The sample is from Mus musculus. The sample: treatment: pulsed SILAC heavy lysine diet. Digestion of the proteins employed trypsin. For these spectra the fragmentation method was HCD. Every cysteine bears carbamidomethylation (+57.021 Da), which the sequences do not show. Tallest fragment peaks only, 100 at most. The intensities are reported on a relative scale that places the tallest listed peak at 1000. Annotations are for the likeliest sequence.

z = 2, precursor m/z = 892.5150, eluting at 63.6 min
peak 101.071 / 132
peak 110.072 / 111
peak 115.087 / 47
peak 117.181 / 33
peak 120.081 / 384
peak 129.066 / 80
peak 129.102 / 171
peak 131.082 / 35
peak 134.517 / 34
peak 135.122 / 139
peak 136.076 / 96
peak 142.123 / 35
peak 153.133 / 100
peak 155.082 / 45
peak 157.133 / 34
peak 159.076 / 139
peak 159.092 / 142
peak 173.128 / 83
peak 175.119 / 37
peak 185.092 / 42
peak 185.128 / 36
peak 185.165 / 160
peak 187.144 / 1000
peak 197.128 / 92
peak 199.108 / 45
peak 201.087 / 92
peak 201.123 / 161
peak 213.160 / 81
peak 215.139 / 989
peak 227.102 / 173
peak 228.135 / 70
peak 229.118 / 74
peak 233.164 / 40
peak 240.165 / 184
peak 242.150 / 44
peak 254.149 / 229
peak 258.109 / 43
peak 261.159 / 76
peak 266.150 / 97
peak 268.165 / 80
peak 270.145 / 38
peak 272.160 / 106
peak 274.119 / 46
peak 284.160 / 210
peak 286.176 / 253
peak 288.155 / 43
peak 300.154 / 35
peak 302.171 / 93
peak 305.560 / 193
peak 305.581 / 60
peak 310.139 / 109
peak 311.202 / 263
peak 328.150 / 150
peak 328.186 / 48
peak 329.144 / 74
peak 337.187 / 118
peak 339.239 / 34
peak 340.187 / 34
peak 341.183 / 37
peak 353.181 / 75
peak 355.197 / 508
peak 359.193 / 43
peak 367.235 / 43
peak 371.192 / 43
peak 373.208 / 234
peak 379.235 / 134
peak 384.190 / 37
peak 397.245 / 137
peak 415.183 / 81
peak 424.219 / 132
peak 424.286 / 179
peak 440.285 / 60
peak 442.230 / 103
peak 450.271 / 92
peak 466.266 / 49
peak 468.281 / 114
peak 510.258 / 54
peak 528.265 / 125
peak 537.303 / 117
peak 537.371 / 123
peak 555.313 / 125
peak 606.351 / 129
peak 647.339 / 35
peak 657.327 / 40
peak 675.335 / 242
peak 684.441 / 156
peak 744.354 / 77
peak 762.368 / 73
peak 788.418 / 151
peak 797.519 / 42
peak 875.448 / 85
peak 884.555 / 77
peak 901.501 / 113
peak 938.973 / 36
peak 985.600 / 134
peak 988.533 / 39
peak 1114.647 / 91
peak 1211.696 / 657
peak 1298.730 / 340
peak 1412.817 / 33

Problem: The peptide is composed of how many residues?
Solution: It has 17 residues.

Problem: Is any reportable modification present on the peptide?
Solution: Yes. Reportable: a heavy SILAC label on K17.

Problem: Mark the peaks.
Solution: 153.133 [y1], 240.165 [y2], 311.202 [y3], 424.286 [y4], 537.371 [y5], 684.441 [y6], 797.519 [y7], 884.555 [y8], 985.600 [y9], 1114.647 [y10], 1211.696 [y11], 606.351 [y11++], 1298.730 [y12], 215.139 [b2], 286.176 [b3], 373.208 [b4], 135.122 [y1-H2O], 197.128 [b2-H2O], 268.165 [b3-H2O], 355.197 [b4-H2O], 468.281 [b5-H2O], 555.313 [b6-H2O], 187.144 [a2], 131.082 [int AS-CO], 157.133 [int LA-CO], 159.076 [int AS], 173.128 [int SL-CO], 185.092 [int SP], 185.128 [int LA], 199.108 [int PE-CO], 201.123 [int SL], 227.102 [int PE], 233.164 [int LF-CO], 254.149 [int LAS-H2O], 261.159 [int LF], 270.145 [int SLS-H2O], 272.160 [int LAS], 284.160 [int TSL-H2O], 288.155 [int SLS], 302.171 [int TSL], 310.139 [int PET-H2O], 328.150 [int PET], 359.193 [int ASLS], 415.183 [int SPET], 528.265 [int PETSL], 675.335 [int PETSLF], 120.081 [immonium F]

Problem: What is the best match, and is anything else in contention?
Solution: TLASLSPETSLFIIASK[Label:13C(6)]
Probability: 0.99
Competing matches: none close